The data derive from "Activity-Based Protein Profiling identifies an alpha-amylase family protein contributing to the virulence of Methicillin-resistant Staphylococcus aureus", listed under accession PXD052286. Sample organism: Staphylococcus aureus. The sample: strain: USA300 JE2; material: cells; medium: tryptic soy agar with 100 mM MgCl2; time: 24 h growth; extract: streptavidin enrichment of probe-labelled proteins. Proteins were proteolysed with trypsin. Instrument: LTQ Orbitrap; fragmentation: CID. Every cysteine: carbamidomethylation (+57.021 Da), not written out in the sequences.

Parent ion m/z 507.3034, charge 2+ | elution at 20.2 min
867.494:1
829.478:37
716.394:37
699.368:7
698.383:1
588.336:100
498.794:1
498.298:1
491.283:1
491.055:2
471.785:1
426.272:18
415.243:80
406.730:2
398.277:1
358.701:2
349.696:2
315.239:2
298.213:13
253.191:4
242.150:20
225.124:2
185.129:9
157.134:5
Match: AIIQPSGSIK (99%)
Molecular formula: C45H80N12O14; Mass error: +0.5 ppm; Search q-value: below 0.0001; Protein: Bifunctional purine biosynthesis protein PurH (purH, A0A2C9TWR9); Protein's organism: Staphylococcus aureus
Fragment assignments: y6 588.336, y8++ 415.243, y7 716.394, y8 829.478, internal IQ 242.150, b4 426.272, b3 298.213, b2 185.129, y7-NH3 699.368, a2 157.134, y7-H2O++ 349.696, y8-NH3++ 406.730, y7++ 358.701, b9 867.494, y7-H2O 698.383, y9++ 471.785, prec-NH3++ 498.794, prec-H2O++ 498.298, y5 491.283, a4 398.277